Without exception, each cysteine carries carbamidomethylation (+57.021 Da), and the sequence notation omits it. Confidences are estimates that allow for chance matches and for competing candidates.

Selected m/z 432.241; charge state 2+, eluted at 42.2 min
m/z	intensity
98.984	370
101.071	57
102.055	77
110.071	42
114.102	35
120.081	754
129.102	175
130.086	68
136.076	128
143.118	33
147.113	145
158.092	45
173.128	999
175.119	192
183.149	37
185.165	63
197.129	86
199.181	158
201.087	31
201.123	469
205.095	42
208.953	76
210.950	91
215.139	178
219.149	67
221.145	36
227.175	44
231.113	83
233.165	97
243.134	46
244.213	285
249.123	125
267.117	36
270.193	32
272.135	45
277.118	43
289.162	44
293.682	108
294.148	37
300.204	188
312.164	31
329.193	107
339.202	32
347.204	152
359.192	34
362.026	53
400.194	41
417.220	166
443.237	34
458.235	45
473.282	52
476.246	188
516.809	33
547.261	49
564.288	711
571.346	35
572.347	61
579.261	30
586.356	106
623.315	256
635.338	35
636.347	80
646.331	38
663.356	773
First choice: SLVFQNR
Assignment confidence: confident, 99%
Alternatives: none in contention
PTMs: none
Elemental formula: C38H62N12O11
Monoisotopic mass: 862.4661 Da
Backbone bonds with an ion: 5 of 6
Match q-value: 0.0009
From protein: Rab family GTPase (EHI_042250, A0A8U0WPF2)
Location: 50-56
Observed mass: 862.467 Da
Fragment annotation: a2+ 173.128 | y5+ 663.356 | immonium F 120.081 | y4+ 564.288 | b2+ 201.123 | y1+ 175.119 | y3+ 417.220 | immonium Q 101.071 | y4-NH3+ 547.261 | y1-NH3+ 158.092 | y2-NH3+ 272.135 | y2+ 289.162 | y3-NH3+ 400.194 | y5-NH3+ 646.331

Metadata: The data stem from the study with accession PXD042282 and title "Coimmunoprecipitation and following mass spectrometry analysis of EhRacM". Sample source (organism): Entamoeba histolytica HM-1:IMSS. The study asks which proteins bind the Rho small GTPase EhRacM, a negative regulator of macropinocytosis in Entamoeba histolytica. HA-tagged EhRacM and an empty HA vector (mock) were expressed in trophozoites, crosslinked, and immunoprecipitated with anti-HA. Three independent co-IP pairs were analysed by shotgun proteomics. The sample: strain: HM-1:IMSS; material: trophozoites; genotype: empty vector (pEhEx-HA mock); treatment: DSP crosslinking; medium: BIS medium; extract: anti-HA co-immunoprecipitation eluate. The sample was digested using trypsin. The spectra were recorded on Orbitrap Fusion Lumos.